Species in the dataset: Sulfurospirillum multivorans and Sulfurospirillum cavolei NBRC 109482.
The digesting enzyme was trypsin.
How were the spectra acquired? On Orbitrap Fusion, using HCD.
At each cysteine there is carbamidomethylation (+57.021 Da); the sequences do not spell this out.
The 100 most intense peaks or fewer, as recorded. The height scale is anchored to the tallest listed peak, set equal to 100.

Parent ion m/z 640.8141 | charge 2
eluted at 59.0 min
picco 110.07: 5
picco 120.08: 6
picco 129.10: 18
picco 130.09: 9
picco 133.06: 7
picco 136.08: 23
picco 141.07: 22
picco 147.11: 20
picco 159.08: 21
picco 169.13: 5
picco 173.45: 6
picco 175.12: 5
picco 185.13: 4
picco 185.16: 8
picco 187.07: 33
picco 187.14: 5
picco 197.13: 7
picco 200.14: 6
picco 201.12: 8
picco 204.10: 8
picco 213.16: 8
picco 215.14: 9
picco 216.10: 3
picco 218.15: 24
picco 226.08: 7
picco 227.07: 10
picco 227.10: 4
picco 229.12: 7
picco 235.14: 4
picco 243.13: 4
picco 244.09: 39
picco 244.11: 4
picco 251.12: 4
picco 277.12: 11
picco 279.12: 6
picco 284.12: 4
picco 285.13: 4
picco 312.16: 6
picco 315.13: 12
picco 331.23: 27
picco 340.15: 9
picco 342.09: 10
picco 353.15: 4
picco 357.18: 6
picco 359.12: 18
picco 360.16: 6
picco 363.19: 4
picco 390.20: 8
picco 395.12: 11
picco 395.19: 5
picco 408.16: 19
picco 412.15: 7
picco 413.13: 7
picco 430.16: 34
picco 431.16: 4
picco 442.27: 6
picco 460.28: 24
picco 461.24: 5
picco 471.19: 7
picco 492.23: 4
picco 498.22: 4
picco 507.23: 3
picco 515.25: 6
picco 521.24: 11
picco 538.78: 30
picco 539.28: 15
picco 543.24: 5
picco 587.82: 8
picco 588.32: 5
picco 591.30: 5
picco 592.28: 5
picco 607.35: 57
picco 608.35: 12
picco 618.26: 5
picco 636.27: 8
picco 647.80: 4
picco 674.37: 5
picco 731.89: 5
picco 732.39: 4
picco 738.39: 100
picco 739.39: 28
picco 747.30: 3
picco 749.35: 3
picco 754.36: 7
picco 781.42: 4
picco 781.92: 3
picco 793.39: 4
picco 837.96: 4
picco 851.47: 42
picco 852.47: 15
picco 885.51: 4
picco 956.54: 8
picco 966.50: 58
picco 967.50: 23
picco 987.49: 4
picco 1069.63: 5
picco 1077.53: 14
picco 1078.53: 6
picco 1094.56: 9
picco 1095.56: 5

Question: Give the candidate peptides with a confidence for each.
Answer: ADQDIMFELAK 0.99

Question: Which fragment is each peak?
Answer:
120.08	imm(F)
129.10	y1-H2O
130.09	y1-NH3
147.11	y1
159.08	a2
185.13	int. LA
187.07	b2
200.14	y2-H2O
201.12	y2-NH3
215.14	int. EL-CO
216.10	int. DQ-CO
218.15	y2
229.12	int. DI
243.13	int. EL
244.09	int. DQ
251.12	int. MF-CO
277.12	int. FE
279.12	int. MF
315.13	b3
331.23	y3
357.18	int. QDI
359.12	int. DQD
360.16	int. DIM
390.20	int. FEL
408.16	int. MFE
412.15	b4-H2O
413.13	b4-NH3
430.16	b4
431.16	b4 13C
442.27	y4-H2O
460.28	y4
461.24	int. FELA
507.23	int. DIMF
515.25	a5
521.24	int. IMFE
538.78	y9-H2O++
539.28	y9-H2O++ 13C
543.24	b5
607.35	y5
608.35	y5 13C
738.39	y6
739.39	y6 13C
851.47	y7
852.47	y7 13C
966.50	y8
967.50	y8 13C
1077.53	y9-NH3
1078.53	y9-NH3 13C
1094.56	y9
1095.56	y9 13C

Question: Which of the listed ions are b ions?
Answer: b2, b3, b4 and b5.

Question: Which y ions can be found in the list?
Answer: y1, y2, y3, y4, y5, y6, y7, y8 and y9.

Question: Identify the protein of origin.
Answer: Formate dehydrogenase, subunit alpha FdhA (fdhA2, A0AA86E0M0, Sulfurospirillum multivorans), residues 550 to 560.

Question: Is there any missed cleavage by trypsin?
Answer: Missed sites: 0.